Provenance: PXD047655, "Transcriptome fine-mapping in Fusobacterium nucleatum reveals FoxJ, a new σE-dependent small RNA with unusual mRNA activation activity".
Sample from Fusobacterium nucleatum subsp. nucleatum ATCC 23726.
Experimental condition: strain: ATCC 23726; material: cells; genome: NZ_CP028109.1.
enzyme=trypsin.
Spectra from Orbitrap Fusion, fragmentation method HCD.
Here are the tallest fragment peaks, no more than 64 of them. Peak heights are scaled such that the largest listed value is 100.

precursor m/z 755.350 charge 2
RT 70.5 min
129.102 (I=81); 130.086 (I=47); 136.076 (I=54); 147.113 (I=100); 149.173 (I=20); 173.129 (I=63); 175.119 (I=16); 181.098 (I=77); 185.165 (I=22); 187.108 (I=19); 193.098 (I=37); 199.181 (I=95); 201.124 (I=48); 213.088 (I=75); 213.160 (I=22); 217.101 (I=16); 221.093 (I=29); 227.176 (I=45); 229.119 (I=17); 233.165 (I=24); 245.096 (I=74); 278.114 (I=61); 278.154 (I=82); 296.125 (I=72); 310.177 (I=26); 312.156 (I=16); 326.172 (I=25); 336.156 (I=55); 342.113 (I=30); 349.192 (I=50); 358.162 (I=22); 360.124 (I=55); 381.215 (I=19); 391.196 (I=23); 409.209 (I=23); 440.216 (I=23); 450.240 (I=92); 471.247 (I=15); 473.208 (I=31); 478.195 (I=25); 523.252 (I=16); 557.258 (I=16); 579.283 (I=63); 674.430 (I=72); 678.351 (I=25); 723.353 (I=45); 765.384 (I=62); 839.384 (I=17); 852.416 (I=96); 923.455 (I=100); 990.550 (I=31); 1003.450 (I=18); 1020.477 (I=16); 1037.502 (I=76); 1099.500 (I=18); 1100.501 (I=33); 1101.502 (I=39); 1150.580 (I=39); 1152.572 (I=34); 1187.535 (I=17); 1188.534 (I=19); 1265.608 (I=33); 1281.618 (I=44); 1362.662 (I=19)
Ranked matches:
#1 M(ox)PDLNASSVETAMK - 99%
Modified residues: oxidation on M1 | From protein: Large ribosomal subunit protein uL11 (rplK, Q8RHI2) | Species: Fusobacterium nucleatum | Neutral mass: 1508.685 Da | Residues whose order the peaks leave open: none
Ion assignments:
129.102 (I=81) [y1-18]; 130.086 (I=47) [y1-17]; 136.076 (I=54) [none]; 147.113 (I=100) [y1]; 149.173 (I=20) [none]; 173.129 (I=63) [none]; 175.119 (I=16) [none]; 181.098 (I=77) [b2-64]; 185.165 (I=22) [none]; 187.108 (I=19) [internal SV]; 193.098 (I=37) [none]; 199.181 (I=95) [none]; 201.124 (I=48) [internal DL-28]; 213.088 (I=75) [internal PD]; 213.160 (I=22) [none]; 217.101 (I=16) [a2]; 221.093 (I=29) [none]; 227.176 (I=45) [none]; 229.119 (I=17) [internal DL]; 233.165 (I=24) [none]; 245.096 (I=74) [b2]; 278.114 (I=61) [none]; 278.154 (I=82) [y2]; 296.125 (I=72) [b3-64]; 310.177 (I=26) [none]; 312.156 (I=16) [none]; 326.172 (I=25) [internal PDL]; 336.156 (I=55) [none]; 342.113 (I=30) [b3-18]; 349.192 (I=50) [y3]; 358.162 (I=22) [none]; 360.124 (I=55) [b3]; 381.215 (I=19) [none]; 391.196 (I=23) [none]; 409.209 (I=23) [b4-64]; 440.216 (I=23) [internal PDLN]; 450.240 (I=92) [y4]; 471.247 (I=15) [none]; 473.208 (I=31) [b4]; 478.195 (I=25) [none]; 523.252 (I=16) [b5-64]; 557.258 (I=16) [none]; 579.283 (I=63) [y5]; 674.430 (I=72) [none]; 678.351 (I=25) [y6]; 723.353 (I=45) [precursor-64^2]; 765.384 (I=62) [y7]; 839.384 (I=17) [none]; 852.416 (I=96) [y8]; 923.455 (I=100) [y9]; 990.550 (I=31) [none]; 1003.450 (I=18) [none]; 1020.477 (I=16) [y10-17]; 1037.502 (I=76) [y10]; 1099.500 (I=18) [none]; 1100.501 (I=33) [none]; 1101.502 (I=39) [none]; 1150.580 (I=39) [y11]; 1152.572 (I=34) [none]; 1187.535 (I=17) [none]; 1188.534 (I=19) [none]; 1265.608 (I=33) [y12]; 1281.618 (I=44) [none]; 1362.662 (I=19) [y13]